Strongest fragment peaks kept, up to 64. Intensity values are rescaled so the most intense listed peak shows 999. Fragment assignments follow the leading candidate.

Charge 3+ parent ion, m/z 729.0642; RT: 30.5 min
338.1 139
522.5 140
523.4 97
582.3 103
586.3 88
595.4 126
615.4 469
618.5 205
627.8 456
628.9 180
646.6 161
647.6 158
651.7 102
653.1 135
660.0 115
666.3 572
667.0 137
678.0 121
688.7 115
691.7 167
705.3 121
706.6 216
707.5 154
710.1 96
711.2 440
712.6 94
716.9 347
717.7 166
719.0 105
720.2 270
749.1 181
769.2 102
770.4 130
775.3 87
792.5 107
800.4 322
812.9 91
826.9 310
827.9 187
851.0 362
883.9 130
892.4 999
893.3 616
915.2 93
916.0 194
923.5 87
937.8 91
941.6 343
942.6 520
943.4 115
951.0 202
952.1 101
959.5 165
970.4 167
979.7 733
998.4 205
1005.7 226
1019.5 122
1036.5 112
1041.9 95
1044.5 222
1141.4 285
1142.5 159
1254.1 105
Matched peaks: {"749.1": "y7", "1044.5": "y10 +PVV", "615.4": "y12 2+ +GK", "666.3": "y13 2+ +T", "800.4": "y16 2+ +GVL", "851.0": "y17 2+ +T", "951.0": "y19 2+ +AE", "979.7": "y20 2+ +G", "1036.5": "y21 2+ +N", "586.3": "b6", "1141.4": "b12", "719.0": "b15 2+ +PVV", "338.1": "b4-H2O", "970.4": "b20 2+ or y20-H2O 2+", "1142.5": "b12 isotope"}
Proposed sequence: LNGAETGVLTGKPVVMN(deam)GSLAR (probable)
PTMs: deamidation on N17 | Chemical formula: C93H161N27O31S | Bond coverage: 9 of 21 | Protein match: Glutamate dehydrogenase (C8U37_101216, A0A2T5IRC4) | Position in protein: 187-208 | Species: Trichococcus patagoniensis | Precursor neutral mass: 2184.171 Da | Residues whose order the peaks leave open: A4-E5, G7-L9, G11-K12, P13-V15, M16-R22

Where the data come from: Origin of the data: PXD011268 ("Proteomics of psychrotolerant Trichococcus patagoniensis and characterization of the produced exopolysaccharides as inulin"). This sample is of Trichococcus patagoniensis origin. enzyme=trypsin. The measurements used LTQ Orbitrap as the mass spectrometer and CID for fragmentation. Fragment tolerance: 0.5 m/z.